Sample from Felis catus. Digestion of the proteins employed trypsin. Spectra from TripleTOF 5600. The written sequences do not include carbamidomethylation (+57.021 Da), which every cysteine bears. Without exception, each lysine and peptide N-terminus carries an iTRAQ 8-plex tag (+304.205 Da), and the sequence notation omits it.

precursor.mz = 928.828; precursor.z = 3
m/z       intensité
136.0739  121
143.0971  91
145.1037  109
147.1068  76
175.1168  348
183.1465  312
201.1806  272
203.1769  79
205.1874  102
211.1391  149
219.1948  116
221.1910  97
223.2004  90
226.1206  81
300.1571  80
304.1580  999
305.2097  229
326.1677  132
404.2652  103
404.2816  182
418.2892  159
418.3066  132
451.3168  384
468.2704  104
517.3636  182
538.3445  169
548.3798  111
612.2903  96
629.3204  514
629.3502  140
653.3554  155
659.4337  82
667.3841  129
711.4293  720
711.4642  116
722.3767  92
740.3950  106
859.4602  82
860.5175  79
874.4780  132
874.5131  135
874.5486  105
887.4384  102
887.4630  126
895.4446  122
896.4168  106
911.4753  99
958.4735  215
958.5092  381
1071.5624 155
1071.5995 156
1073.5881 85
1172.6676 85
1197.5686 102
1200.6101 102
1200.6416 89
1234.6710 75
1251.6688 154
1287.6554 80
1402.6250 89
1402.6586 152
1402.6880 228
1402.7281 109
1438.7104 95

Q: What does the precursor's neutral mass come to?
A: 2783.462 Da; that is (m/z − 1.00728) times 3.

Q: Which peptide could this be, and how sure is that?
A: YGQSFALESDPIVAQYPYK (99%)

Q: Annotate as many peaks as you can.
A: 136.07 = imm(Y), 451.32 = y1, 468.27 = b1, 653.36 = b3, 711.43 = y3, 722.38 = b4-H2O, 740.40 = b4, 859.46 = a5, 874.51 = y4, 887.46 = b5, 958.51 = b6, 1071.56 = b7, 1073.59 = y6, 1172.67 = y7, 1200.61 = b8, 1287.66 = b9, 1402.69 = b10

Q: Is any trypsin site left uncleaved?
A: None.